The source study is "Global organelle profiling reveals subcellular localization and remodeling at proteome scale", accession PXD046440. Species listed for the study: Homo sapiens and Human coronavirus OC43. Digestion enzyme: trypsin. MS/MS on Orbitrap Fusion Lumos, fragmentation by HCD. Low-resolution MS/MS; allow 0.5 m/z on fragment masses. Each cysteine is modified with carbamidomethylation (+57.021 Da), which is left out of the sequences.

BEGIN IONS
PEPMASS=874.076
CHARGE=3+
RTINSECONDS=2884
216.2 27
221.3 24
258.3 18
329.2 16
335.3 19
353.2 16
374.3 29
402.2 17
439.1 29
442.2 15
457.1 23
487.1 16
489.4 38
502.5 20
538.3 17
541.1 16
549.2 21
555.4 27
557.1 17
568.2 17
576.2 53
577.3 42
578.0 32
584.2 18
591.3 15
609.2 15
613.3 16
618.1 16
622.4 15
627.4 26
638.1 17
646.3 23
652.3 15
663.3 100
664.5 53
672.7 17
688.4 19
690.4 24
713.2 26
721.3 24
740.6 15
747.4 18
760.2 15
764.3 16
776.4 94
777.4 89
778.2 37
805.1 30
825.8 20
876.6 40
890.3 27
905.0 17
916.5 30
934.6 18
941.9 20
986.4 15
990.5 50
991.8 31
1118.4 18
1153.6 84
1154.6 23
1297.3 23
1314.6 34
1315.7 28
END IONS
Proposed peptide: FTSQLLDQGTSQCYDVLSSDVQK selected as M+1 - 0.60; else FTSQLLDQ(deam)GTSQCYDVLSSDVQK - 0.15; else something else - 0.25
Precursor neutral mass: 2619.206 Da (M+1 peak)
Marked peaks under the best match: 663.3: y6, 776.4: y7, 1153.6: y10, 576.2: y5, 664.5: y6 iso1, 990.5: y9 or b9, 489.4: y4, 374.3: y3, 721.3: y12^2+, 690.4: b6, 1154.6: y10 iso1, 646.3: y6-NH3